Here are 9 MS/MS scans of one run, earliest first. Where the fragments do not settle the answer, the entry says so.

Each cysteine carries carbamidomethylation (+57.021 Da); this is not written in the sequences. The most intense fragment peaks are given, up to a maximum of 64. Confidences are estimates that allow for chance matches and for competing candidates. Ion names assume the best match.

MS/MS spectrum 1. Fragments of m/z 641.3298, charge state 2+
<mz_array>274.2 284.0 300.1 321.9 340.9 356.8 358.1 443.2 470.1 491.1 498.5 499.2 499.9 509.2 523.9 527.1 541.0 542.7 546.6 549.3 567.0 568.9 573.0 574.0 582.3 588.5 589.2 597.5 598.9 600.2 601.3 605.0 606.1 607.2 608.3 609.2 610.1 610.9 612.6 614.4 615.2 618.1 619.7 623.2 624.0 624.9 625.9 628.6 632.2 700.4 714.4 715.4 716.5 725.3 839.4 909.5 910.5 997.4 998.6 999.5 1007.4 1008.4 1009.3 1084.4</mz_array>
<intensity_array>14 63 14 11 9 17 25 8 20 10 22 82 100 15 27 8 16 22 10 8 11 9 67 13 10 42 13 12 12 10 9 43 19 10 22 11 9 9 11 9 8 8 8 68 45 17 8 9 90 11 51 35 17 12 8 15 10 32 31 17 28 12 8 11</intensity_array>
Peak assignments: 274.2 y2, 725.3 y6, 909.5 y8, 523.9 y9(2+), 597.5 y10(2+), 443.2 b4, 1007.4 b9, 509.2 y4-NH3, 632.2 prec-H2O(2+), 910.5 y8 isotope, 1008.4 b9 isotope
Rank 1: SFHALAQHDVR selected as M+1
Certainty: low

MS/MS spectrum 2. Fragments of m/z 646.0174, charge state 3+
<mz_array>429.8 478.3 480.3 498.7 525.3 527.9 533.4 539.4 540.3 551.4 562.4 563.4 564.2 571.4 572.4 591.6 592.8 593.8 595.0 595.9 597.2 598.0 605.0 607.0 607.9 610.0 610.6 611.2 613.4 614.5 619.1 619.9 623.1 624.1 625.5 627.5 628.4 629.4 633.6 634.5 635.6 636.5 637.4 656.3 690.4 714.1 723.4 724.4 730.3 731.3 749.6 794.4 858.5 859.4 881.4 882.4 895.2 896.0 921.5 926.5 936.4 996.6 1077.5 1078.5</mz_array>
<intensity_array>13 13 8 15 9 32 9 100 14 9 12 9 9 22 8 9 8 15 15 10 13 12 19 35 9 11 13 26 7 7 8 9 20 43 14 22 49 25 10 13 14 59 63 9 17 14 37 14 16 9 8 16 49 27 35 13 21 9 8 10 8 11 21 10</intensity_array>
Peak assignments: 723.4 y6, 794.4 y7, 881.4 y8, 1077.5 y10, 539.4 y10(2+), 690.4 b8, 858.5 b10, 429.8 b10(2+), 478.3 b11(2+), 527.9 b12(2+), 571.4 b13(2+), 607.0 b14(2+), 656.3 b15(2+), 714.1 b16(2+), 749.6 b17(2+), 614.5 y12-H2O(2+), 895.2 b19(2+) or y19-H2O(2+), 724.4 y6 isotope, 859.4 b10 isotope, 882.4 y8 isotope, 1078.5 y10 isotope
Rank 1: KPPAGAPAPAPVSAVDAYQK selected as M+1
Certainty: very high

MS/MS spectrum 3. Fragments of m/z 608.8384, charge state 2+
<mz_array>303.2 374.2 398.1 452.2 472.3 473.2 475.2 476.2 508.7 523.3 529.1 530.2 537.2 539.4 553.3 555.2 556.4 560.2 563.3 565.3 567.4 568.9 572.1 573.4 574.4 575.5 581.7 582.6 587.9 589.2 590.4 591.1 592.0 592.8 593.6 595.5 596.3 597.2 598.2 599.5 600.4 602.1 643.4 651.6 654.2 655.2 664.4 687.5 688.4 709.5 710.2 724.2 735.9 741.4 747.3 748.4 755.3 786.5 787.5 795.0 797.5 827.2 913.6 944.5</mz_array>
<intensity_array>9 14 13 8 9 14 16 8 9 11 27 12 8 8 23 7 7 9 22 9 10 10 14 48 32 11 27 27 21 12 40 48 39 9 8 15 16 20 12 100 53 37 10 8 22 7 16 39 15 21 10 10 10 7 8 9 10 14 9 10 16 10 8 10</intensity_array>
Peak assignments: 303.2 y3, 374.2 y4, 475.2 y5, 687.5 y7, 786.5 y8, 529.1 b5, 741.4 b7, 913.6 b9, 556.4 y6-H2O, 599.5 prec-H2O(2+), 530.2 b5 isotope, 688.4 y7 isotope, 787.5 y8 isotope
Rank 1: NSDLVIVTAGAR selected as M+1
Certainty: very high

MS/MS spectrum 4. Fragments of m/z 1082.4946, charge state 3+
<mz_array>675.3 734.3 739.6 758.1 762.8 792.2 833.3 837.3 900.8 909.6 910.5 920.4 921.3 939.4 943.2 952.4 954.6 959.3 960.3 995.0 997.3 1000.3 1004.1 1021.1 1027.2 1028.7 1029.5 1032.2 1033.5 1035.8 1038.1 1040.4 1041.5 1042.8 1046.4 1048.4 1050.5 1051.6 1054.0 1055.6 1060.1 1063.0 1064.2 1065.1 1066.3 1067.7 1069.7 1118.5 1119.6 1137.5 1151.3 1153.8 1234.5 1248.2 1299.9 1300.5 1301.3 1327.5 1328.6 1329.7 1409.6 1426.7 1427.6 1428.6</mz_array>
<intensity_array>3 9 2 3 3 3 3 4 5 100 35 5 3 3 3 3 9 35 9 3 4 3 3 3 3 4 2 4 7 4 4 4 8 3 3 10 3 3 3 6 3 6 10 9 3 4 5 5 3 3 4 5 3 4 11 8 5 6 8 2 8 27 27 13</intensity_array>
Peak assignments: 734.3 y7, 833.3 y8, 920.4 y9, 1118.5 y11, 909.6 y17(2+), 959.3 y18(2+), 1038.1 y20(2+), 1299.9 y25(2+), 939.4 b10, 1327.5 b14, 1426.7 b15, 1119.6 y11 isotope, 1427.6 b15 isotope
Rank 1: AGTGDDEPPVETSAVPTEEQDPTSVNSEGLSK selected as M+2
Certainty: high

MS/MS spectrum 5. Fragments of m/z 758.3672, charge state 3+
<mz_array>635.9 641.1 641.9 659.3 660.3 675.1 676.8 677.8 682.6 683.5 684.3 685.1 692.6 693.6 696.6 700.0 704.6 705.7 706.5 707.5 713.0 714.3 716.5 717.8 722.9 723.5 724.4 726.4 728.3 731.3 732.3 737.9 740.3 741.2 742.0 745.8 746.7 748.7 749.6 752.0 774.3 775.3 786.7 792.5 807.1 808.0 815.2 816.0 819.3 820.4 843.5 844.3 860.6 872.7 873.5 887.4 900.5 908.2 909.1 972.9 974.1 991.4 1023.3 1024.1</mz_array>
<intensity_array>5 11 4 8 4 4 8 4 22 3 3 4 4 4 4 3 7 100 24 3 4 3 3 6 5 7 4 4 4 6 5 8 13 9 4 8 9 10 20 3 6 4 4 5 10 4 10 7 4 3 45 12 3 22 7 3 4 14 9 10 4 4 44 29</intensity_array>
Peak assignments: 659.3 y6, 1023.3 y18(2+), 682.6 y18(3+), 749.6 b13(2+), 807.1 b14(2+), 660.3 y6 isotope
Rank 1: ILCEHAYALAQNLDPNSEGR selected as M+2
Certainty: very low

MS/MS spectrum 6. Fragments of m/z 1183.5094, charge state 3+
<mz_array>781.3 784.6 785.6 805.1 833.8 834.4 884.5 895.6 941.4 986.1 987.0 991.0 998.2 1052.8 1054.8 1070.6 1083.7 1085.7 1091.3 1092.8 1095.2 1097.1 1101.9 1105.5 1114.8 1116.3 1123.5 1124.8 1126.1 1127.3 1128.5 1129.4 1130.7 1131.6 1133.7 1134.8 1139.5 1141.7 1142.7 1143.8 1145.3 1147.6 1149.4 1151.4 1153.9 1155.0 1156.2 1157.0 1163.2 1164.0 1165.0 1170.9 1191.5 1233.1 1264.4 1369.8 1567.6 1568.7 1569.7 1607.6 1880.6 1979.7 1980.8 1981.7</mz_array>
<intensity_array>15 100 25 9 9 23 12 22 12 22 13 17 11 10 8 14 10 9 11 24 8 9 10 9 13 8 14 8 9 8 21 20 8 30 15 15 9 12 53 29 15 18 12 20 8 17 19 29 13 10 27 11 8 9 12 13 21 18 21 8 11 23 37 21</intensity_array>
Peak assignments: 781.3 y6, 1567.6 y13, 784.6 y13(2+), 833.8 y14(2+), 1092.8 y18(2+), 1607.6 b15, 884.5 b16(2+), 1880.6 b17, 1979.7 b18
Rank 1: LPAETGQDDDTGYDECIVPSDM(+15.99)NLITDQDFR selected as M+2
Certainty: low
Alternative assignments: LPAETGQDDDTGYDECIVPSDM(+15.99)N(+0.98)LITDQDFR selected as M+1 (very low)

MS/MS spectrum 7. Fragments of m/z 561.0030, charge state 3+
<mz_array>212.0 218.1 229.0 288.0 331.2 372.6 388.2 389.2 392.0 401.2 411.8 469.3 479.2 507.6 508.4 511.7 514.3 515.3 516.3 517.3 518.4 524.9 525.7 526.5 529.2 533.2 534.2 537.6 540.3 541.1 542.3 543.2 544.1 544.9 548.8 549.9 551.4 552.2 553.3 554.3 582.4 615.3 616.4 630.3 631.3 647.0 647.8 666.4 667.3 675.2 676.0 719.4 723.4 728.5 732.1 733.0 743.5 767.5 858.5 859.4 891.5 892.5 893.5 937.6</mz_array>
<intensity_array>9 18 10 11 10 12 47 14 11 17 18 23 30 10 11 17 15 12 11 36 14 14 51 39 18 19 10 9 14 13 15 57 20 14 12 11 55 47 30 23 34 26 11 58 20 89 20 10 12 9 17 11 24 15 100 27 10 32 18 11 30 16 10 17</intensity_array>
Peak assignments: 218.1 y2, 331.2 y3, 388.2 y4, 517.3 y5, 630.3 y6, 743.5 y7, 858.5 y8, 479.2 y9(2+), 719.4 y14(2+), 666.4 b6, 723.4 b7, 411.8 b8(2+), 469.3 b9(2+), 525.7 b10(2+), 582.4 b11(2+), 647.0 b12(2+), 675.2 b13(2+), 732.1 b14(2+), 767.5 b15(2+), 389.2 y4 isotope, 518.4 y5 isotope, 631.3 y6 isotope, 859.4 y8 isotope
Rank 1: KDPIVLGVDILEGIAK selected as M+1
Certainty: very high

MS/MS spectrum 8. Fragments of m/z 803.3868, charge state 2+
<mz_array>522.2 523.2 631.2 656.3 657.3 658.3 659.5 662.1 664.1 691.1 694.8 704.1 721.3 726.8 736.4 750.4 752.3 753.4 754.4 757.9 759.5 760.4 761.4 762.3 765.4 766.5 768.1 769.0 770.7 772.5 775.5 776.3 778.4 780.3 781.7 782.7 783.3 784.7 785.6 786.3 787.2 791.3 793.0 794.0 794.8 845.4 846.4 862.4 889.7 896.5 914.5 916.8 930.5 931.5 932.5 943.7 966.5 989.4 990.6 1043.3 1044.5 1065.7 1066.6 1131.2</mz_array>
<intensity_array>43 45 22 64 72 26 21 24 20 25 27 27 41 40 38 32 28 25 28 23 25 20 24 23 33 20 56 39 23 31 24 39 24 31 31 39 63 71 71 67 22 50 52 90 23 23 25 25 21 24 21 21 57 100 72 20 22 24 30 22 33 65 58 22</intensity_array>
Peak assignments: no ion series assigned
Rank 1: unknown

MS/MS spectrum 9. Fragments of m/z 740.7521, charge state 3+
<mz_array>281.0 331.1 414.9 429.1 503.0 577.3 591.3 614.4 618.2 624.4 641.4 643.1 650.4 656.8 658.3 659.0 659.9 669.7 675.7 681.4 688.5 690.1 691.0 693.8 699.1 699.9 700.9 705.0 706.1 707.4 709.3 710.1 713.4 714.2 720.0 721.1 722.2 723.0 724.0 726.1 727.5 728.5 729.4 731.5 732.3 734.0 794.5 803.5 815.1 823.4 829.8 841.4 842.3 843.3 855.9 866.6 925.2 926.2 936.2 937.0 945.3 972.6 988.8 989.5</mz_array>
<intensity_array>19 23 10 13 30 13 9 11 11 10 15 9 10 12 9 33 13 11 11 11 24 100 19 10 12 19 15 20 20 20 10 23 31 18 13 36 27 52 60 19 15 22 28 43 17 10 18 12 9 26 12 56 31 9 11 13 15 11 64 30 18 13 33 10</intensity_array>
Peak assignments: 331.1 y3, 618.2 y6, 731.5 y7, 972.6 y9, 641.4 y12(2+), 690.1 y13(2+), 803.5 y16(2+), 925.2 y19(2+), 614.4 b6, 728.5 b8, 841.4 b9, 624.4 b13(2+), 688.5 b14(2+), 945.3 b19(2+), 988.8 b20(2+), 823.4 b9-H2O, 936.2 b19-H2O(2+), 732.3 y7 isotope, 842.3 b9 isotope
Rank 1: WAITAAGGIPPLVQILETGSPK selected as M+1
Certainty: high

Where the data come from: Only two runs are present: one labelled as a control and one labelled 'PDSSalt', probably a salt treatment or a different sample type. The digestion used trypsin. Frag. method: CID. MS2 resolution: low (0.5 m/z tolerance).